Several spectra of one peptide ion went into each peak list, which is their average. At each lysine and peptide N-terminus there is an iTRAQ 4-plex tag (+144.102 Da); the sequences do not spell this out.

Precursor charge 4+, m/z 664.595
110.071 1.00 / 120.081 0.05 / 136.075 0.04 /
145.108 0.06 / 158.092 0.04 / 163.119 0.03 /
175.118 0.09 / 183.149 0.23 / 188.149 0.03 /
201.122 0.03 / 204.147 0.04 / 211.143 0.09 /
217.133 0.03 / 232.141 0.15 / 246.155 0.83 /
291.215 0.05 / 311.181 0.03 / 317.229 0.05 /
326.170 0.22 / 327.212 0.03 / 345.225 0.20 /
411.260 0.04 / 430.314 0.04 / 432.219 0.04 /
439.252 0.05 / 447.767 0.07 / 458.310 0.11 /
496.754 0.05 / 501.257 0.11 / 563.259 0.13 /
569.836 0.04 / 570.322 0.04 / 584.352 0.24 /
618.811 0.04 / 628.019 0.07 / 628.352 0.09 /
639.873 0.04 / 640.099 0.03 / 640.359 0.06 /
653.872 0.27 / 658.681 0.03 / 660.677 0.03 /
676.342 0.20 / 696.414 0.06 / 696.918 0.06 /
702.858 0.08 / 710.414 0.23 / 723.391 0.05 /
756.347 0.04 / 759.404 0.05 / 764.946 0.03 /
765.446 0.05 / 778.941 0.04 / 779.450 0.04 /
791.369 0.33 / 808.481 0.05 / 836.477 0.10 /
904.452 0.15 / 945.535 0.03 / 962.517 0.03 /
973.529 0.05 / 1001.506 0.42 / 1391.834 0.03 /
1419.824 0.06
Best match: SIIGS(ph)PGRPFPALHPLDIMADAR (firm, 99%)
Chemical formula: C113[13C]3H188N32[15N]O34PS
Share of listed intensity explained: 84%
Organism: Mus musculus
Order taken from the database: G4-S5, P6-R8, P9-F10, P11-A12, A20-D21
Labelled peaks:
m/z 110.071: imm. H
m/z 246.155: y2
m/z 1001.506: y9
m/z 791.369: y7
m/z 653.872: b12-H3PO4++
m/z 584.352: b5-H3PO4
m/z 183.149: PL-CO internal
m/z 710.414: b13-H3PO4++
m/z 326.170: PLD internal
m/z 345.225: b2
m/z 676.342: y6
m/z 232.141: b1
m/z 904.452: y8
m/z 563.259: y5
m/z 458.310: b3
m/z 501.257: y9++
m/z 175.118: y1
m/z 211.143: PL internal
m/z 702.858: b12++
m/z 447.767: b8-H3PO4++
m/z 640.359: prec-H3PO4++++ iso1
m/z 1419.824: b13-H3PO4
m/z 145.108: whole tag
m/z 496.754: b8++
m/z 120.081: imm. F
m/z 759.404: b13++
m/z 439.252: PLDI internal
m/z 317.229: a2
m/z 779.450: b14-H3PO4++ iso1
m/z 432.219: y4
m/z 158.092: y1-NH3
m/z 204.147: a1
m/z 430.314: a3
m/z 778.941: b14-H3PO4++
m/z 618.811: b10++
m/z 660.677: b17+++
m/z 658.681: y18+++
m/z 311.181: PGR internal
m/z 327.212: b2-H2O
m/z 640.099: prec-H3PO4++++

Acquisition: The biological material was derived from Mus musculus. Fragmentation mode: HCD.